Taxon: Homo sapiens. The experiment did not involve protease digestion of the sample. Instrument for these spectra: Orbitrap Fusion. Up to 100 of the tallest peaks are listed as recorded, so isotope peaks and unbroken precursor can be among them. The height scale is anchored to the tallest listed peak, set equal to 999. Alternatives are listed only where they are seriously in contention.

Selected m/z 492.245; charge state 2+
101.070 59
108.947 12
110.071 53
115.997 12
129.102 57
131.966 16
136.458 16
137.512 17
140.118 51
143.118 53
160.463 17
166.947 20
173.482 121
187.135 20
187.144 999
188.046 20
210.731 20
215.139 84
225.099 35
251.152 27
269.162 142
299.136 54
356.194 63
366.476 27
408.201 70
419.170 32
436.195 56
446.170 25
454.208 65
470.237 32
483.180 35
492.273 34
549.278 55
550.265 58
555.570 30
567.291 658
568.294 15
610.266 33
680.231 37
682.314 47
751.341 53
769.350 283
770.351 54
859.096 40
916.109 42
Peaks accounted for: y2 (269.162), y3 (356.194), y4 (470.237), y5 (567.291), y6 (682.314), y7 (769.350), b2 (215.139), y2-H2O (251.152), y5-H2O (549.278), y5-NH3 (550.265), y7-H2O (751.341), a2 (187.144), int(SH) (225.099), int(PNS) (299.136), int(PNSH) (436.195), imm H (110.071), y5 iso1 (568.294), y7 iso1 (770.351)
Best hit: TLSDPNSHL
P(correct): 0.99
PTMs: none; Monoisotopic mass: 982.4720 Da; Explained intensity: 74%; Cleavages seen: 6 of 8; Taxon: Homo sapiens